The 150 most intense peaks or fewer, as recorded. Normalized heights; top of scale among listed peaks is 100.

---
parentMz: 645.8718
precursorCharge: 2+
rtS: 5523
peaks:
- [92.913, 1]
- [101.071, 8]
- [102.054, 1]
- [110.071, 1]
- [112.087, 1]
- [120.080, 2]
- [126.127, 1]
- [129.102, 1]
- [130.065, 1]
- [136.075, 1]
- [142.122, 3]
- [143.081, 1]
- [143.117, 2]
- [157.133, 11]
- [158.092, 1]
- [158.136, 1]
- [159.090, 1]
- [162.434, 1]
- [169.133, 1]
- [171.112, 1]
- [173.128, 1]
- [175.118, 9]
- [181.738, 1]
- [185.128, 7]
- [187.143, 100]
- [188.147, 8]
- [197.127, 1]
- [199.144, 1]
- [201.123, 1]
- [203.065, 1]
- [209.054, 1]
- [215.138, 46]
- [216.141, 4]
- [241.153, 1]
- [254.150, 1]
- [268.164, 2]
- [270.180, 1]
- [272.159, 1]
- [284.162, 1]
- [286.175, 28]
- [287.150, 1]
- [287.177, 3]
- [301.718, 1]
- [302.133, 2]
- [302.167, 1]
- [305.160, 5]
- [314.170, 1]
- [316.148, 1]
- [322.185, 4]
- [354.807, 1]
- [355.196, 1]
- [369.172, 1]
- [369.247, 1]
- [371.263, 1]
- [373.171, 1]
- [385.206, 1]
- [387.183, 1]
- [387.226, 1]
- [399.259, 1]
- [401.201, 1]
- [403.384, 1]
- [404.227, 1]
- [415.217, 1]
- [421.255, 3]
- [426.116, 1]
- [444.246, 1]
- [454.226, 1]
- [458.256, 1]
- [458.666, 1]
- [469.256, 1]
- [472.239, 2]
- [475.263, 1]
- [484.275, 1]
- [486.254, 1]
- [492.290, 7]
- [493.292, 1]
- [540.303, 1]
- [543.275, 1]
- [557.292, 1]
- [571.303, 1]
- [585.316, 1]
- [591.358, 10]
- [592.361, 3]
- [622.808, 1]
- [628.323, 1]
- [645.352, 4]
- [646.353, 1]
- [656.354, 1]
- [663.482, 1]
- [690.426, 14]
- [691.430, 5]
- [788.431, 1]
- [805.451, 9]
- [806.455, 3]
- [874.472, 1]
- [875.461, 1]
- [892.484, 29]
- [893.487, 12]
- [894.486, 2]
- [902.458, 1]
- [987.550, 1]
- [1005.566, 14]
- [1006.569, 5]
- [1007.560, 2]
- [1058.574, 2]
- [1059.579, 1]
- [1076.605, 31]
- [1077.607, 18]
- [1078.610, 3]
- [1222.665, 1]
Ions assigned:
187.143,a2
215.138,b2
1076.605,y10
892.484,y8
286.175,b3
1077.607,y10 13C
690.426,y6
1005.566,y9
893.487,y8 13C
157.133,int. IA-CO
591.358,y5
805.451,y7
175.118,y1
188.147,a2 13C
185.128,int. IA
492.290,y4
1006.569,y9 13C
691.430,y6 13C
305.160,y2-NH3
322.185,y2
216.141,b2 13C
592.361,y5 13C
1078.610,y10 13C2
287.177,b3 13C
421.255,y3
806.455,y7 13C
143.117,int. VA-CO
302.133,int. SDV
894.486,y8 13C2
120.080,immonium F
268.164,b3-H2O
270.180,int. VVA
272.159,int. ALS
404.227,y3-NH3
371.263,a4
387.183,int. ALSD
385.206,int. DVVA
158.092,y1-NH3
874.472,y8-H2O
369.247,int. VVAV
475.263,y4-NH3
201.123,int. LS
171.112,int. VA
158.136,int. IA-CO 13C
493.292,y4 13C
399.259,b4
401.201,int. SDVV
203.065,int. SD
875.461,y8-NH3
314.170,int. DVV
987.550,y9-H2O
316.148,int. LSD
254.150,int. ALS-H2O
415.217,int. LSDV
197.127,b2-H2O
173.128,int. LS-CO
199.144,int. VV
112.087,immonium R-NH3
788.431,y7-NH3
Match: TIALSDVVAVFR (prob. 99%)
Chemical formula: C59H99N15O17; Share of listed intensity explained: 90%; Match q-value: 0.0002; Protein match: Uncharacterized protein (NITMOv2_2063, A0A0K2GC07); Location: 107-118; Organism: Nitrospira moscoviensis

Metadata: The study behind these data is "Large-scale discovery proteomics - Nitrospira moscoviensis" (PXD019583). The material is from Nitrospira moscoviensis. The sample: run type: fraction series; strain: M-1; genome: NZ_CP011801.1; material: cells; medium: NOB mineral salts medium with nitrite; setting: membrane bioreactor, steady state; extract: soluble protein fraction, high pH reversed-phase fractionated; fraction: high pH fraction 7. Peptides were produced with trypsin as the protease. The instrument was Q Exactive.